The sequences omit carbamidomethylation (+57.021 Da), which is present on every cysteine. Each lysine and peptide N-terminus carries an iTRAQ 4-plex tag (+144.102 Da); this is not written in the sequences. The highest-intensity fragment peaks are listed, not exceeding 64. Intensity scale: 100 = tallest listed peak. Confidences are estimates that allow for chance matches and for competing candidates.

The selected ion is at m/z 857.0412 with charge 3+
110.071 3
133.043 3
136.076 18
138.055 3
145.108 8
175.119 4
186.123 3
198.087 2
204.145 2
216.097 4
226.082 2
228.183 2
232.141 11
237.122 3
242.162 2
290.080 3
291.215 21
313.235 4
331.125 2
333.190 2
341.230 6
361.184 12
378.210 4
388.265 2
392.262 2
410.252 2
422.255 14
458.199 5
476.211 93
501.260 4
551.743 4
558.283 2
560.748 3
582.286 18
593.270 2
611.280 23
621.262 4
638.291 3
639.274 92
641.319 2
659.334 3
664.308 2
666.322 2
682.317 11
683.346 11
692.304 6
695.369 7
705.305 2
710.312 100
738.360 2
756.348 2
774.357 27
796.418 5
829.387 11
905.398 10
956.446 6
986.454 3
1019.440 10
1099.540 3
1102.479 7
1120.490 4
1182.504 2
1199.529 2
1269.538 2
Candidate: PVCGTDMNTYSNECTLCMK (high, 99%)
Molecular formula: C98[13C]6H169N27[15N]2O36S5; Calculated mass: 2568.1031 Da; Bond coverage: 16 of 18; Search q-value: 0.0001; Protein match: Serine protease inhibitor Kazal-type 2 (Spink2, Q8BMY7)
Fragment annotation: {"133.043": "imm. C(cam)", "136.076": "imm. Y", "145.108": "cleaved tag", "242.162": "b1", "291.215": "y1", "313.235": "a2", "331.125": "int. SNE", "341.230": "b2", "422.255": "y2", "501.260": "b3", "558.283": "b4", "582.286": "y3", "641.319": "b5-H2O", "659.334": "b5", "695.369": "y4", "756.348": "b6-H2O", "774.357": "b6", "796.418": "y5", "905.398": "b7", "956.446": "y6", "1019.440": "b8", "1102.479": "b9-H2O", "1120.490": "b9", "1182.504": "y8-NH3", "1199.529": "y8", "1269.538": "y9-NH3"}

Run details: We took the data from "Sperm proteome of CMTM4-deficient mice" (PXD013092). The sample was sourced from Mus musculus. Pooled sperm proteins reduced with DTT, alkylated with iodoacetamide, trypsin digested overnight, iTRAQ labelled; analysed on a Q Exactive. Sample conditions: material: sperm; itraq mix: Cmtm4 knockout and wild type. Proteins were subjected to digestion with trypsin. The measurements were made on Q Exactive.